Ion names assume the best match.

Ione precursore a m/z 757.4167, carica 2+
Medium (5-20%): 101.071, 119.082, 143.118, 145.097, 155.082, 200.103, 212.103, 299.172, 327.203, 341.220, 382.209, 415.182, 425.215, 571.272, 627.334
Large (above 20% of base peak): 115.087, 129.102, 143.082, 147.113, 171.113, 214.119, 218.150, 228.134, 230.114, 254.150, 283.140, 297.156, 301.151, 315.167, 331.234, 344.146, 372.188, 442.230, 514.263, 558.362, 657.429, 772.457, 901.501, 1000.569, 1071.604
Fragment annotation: 147.113 = y1, 218.150 = y2, 331.234 = y3, 558.362 = y5, 657.429 = y6, 772.457 = y7, 901.501 = y8, 1000.569 = y9, 1071.604 = y10, 143.082 = b1, 214.119 = b2, 315.167 = b3, 514.263 = b5, 129.102 = y1-H2O, 297.156 = b3-H2O, 425.215 = b4-H2O, 115.087 = a1, 143.118 = AV-CO internal, 171.113 = AV internal, 200.103 = QA internal, 212.103 = TQ-H2O internal, 228.134 = LN internal, 230.114 = TQ internal, 283.140 = ATQ-H2O internal, 299.172 = QAV internal, 301.151 = ATQ internal, 327.203 = VLN internal, 341.220 = LNI internal, 344.146 = VED internal, 372.188 = ATQA internal, 415.182 = AVED internal, 442.230 = DVLN internal, 101.071 = imm Q
Leading candidate: [+43.0058]-VATQAVEDVLNIAK
Confidence: 0.99
Modifications: carbamylation on the N-terminus; Molecular formula: C65H112N18O23; Calculated mass: 1512.8148 Da; Mass error: +2.7 ppm; Explained intensity: 91%; Bonds covered: 12 of 13; Organism: Homo sapiens; Residues whose order the peaks leave open: L10-N11

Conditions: The sample under study is from Homo sapiens. Conditions of this sample: clinical group: histologically normal; time: adult; material: CD4+ T cells; extract: basic reversed-phase peptide fractionation; method: basic reversed-phase fractionation, LTQ Orbitrap Velos; fraction: 21. Protease used: trypsin. Fragment ions were generated by HCD.